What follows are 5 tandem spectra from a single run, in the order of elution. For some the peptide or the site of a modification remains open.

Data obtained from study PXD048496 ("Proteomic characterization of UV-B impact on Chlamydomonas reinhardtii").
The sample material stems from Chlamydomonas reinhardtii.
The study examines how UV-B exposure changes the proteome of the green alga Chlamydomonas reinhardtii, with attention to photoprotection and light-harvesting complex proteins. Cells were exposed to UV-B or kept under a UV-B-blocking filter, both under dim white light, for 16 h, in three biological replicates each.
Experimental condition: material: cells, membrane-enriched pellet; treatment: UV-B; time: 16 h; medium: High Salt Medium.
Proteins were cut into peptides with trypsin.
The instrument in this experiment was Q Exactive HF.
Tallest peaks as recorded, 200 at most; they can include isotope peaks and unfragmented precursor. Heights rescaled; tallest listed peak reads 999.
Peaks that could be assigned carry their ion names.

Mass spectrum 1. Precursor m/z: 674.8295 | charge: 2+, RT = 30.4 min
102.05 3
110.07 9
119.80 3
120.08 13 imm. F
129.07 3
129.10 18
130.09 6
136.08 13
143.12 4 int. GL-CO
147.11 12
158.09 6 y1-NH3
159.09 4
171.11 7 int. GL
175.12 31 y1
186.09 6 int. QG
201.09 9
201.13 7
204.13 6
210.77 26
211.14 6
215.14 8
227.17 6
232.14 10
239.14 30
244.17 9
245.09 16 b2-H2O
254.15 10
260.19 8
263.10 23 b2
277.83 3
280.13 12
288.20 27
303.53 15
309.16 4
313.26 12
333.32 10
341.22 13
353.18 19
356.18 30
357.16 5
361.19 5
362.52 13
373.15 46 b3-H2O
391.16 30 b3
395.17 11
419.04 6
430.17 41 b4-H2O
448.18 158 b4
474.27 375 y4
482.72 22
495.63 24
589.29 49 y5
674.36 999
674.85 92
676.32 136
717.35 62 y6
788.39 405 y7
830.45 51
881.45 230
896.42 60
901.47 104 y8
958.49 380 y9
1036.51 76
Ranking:
- (+27.99)-FSQGLAQDPTTR (confidence 0.85)
- none of these (confidence 0.15)
PTMs: formylation on the N-terminus; Elemental formula: C57H89N17O21; Mass error: +1.9 ppm; Backbone bonds with an ion: 8 of 11; Observed mass: 1347.644 Da; Residues whose order the peaks leave open: F1-S2, P9-T11

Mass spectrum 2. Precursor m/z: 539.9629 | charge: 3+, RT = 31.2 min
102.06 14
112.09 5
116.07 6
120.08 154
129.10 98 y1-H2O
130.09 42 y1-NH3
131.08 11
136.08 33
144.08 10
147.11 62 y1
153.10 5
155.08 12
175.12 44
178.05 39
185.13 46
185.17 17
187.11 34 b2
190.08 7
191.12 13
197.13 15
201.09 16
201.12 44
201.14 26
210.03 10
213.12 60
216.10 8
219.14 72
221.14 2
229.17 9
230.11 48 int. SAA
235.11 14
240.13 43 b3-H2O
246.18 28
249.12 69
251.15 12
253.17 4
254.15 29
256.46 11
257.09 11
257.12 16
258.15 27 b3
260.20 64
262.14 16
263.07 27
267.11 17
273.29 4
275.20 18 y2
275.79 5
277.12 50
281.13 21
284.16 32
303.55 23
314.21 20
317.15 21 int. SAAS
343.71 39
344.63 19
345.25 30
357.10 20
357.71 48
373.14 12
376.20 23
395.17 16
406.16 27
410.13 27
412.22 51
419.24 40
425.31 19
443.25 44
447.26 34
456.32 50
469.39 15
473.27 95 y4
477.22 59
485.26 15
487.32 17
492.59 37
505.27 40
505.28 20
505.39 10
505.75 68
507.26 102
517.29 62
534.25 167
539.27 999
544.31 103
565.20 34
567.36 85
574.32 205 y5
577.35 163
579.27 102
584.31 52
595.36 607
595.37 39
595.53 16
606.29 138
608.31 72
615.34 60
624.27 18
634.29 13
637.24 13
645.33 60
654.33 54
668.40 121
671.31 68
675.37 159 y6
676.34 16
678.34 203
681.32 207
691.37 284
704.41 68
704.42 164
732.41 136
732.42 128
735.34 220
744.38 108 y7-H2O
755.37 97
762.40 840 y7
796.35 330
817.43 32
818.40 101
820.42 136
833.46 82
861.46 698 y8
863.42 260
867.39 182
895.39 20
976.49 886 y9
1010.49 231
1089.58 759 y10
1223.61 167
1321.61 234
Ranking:
- VSAASLLDVSTTTD(-18.01)KK (confidence 0.70)
- VSAASLLDVSTTT(-18.01)DKK (confidence 0.15)
- none of these (confidence 0.15)
The fragments leave the site open.
Observed mass: 1616.867 Da

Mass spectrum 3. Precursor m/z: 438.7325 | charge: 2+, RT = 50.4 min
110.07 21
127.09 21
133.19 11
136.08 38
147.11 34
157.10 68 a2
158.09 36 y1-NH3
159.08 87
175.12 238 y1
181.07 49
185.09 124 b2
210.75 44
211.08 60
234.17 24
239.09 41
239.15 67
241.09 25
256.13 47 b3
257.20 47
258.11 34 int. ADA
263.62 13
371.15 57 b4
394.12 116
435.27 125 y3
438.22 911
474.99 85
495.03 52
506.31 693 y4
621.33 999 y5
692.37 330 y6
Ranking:
- (+27.99)-GVADAFIR (confidence 0.90)
PTMs: formylation on the N-terminus; Elemental formula: C39H61N11O12; Mass error: +0.4 ppm; Backbone bonds with an ion: 5 of 7; Observed mass: 875.450 Da; Residues whose order the peaks leave open: G1-V2, F6-I7

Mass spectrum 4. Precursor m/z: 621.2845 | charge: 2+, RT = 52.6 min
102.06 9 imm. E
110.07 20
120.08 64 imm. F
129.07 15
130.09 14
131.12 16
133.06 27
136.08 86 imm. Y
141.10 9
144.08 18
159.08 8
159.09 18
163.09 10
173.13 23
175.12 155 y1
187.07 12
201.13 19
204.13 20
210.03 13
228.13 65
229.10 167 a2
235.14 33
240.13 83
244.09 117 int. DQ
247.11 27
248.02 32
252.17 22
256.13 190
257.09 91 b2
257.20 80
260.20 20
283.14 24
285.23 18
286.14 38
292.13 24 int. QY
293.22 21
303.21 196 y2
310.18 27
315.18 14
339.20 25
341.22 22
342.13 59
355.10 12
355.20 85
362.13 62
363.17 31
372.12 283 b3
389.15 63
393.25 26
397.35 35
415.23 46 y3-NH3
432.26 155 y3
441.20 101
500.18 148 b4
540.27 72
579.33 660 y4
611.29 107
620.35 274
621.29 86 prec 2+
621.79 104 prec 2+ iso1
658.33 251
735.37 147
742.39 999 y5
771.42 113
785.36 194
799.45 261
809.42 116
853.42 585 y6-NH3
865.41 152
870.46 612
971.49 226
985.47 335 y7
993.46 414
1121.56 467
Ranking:
- C(+39.99)LDQYFEKR (confidence 0.75)
- none of these (confidence 0.25)
Observed mass: 1240.554 Da

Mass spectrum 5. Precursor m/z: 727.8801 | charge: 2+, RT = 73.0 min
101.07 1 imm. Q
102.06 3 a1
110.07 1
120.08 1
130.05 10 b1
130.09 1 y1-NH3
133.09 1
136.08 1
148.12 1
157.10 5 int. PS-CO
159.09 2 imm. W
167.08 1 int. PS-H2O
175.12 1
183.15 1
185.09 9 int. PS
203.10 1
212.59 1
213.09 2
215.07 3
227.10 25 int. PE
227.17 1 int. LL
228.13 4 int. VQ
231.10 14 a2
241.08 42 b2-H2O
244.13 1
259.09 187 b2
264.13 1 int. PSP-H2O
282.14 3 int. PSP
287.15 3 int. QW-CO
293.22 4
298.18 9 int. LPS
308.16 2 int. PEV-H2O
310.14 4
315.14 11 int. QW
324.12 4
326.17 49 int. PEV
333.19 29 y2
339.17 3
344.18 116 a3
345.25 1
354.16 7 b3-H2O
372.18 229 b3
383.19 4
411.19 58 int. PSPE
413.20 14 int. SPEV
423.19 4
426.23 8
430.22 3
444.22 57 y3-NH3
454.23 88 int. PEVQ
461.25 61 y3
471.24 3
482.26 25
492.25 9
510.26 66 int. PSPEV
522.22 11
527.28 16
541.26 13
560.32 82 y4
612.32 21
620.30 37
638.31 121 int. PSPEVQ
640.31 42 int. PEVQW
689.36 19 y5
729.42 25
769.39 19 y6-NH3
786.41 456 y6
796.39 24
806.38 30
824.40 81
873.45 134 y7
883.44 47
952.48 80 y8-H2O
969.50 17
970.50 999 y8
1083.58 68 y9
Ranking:
- (+27.99)-TELLPSPEVQWK (confidence 0.90)
PTMs: formylation on the N-terminus; Elemental formula: C67H103N15O21; Mass error: +0.2 ppm; Backbone bonds with an ion: 10 of 11; Observed mass: 1453.746 Da; Residues whose order the peaks leave open: W11-K12